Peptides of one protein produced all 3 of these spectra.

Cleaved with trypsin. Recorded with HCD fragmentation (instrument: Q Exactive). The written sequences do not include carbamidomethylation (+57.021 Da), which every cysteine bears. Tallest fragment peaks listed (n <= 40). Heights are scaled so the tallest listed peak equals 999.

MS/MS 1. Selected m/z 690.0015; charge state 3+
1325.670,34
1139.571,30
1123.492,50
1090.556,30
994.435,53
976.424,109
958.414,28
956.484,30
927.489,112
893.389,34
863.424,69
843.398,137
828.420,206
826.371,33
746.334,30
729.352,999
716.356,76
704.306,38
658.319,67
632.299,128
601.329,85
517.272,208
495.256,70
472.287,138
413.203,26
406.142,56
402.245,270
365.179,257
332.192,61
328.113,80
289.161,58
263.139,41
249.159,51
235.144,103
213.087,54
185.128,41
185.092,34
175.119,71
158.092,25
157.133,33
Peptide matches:
1. LATEEGYETFVVPDDIGGR (prob. 99%)
Peak assignments:
mz,ion
729.352,y7
402.245,y4
365.179,y7(2+)
517.272,y5
828.420,y8
632.299,y6
927.489,y9
976.424,b9-18
328.113,int(PDD)
175.119,y1
289.161,y3
213.087,int(PD)
994.435,b9
1123.492,b10-18
185.128,b2
185.092,int(PD-28)
893.389,b8
157.133,a2
746.334,b7-18
158.092,y1-17

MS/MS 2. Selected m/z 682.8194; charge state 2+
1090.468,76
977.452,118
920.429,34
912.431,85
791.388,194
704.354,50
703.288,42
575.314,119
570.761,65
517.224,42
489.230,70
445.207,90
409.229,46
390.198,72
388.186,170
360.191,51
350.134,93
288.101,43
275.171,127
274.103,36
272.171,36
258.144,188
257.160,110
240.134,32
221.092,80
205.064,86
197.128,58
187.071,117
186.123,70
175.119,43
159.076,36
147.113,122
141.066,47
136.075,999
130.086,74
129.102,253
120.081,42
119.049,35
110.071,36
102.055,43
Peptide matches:
1. (pyro)-QLYGESEGKDQK (prob. 99%)
Peak assignments:
mz,ion
136.075,immonium Y
129.102,y1-18
791.388,y7
258.144,y2-17
388.186,b3
275.171,y2
147.113,y1
575.314,y5
977.452,y9
187.071,int(GE)
257.160,y2-18
350.134,int(YGE)
445.207,b4
221.092,int(YG)
1090.468,b10
130.086,y1-17
390.198,y3
489.230,y9(2+)
186.123,int(GK)
570.761,y10(2+)
197.128,a2
360.191,a3
704.354,y6
102.055,immonium E
159.076,int(GE-28)
274.103,int(GES)
920.429,y8

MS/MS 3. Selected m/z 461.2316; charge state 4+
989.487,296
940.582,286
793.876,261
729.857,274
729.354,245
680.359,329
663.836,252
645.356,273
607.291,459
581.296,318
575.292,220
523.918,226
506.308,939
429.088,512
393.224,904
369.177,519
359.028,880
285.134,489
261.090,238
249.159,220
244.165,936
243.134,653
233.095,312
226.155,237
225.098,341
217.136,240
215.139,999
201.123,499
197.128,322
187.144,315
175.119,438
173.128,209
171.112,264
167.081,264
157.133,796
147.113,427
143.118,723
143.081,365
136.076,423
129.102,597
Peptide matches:
1. AAIEMLSHSFHNLM(ox)PK (prob. 98%)
Peak assignments:
mz,ion
244.165,y2
129.102,y1-18
607.291,y10(2+)
147.113,y1
143.081,b2
989.487,y8
729.857,y12(2+)+i
793.876,y13(2+)
663.836,y11(2+)
729.354,y12(2+)
226.155,y2-18
575.292,y10-64(2+)

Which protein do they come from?
Glucose-6-phosphate isomerase (pgi, A3DBX9, Acetivibrio thermocellus).

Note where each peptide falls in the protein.
AAIEMLSHSFHNLMPK (90-105), LATEEGYETFVVPDDIGGR (189-207), QLYGESEGKDQK (286-297).

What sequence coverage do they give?
The peptides cover 47 of the 448 residues, i.e. 10%.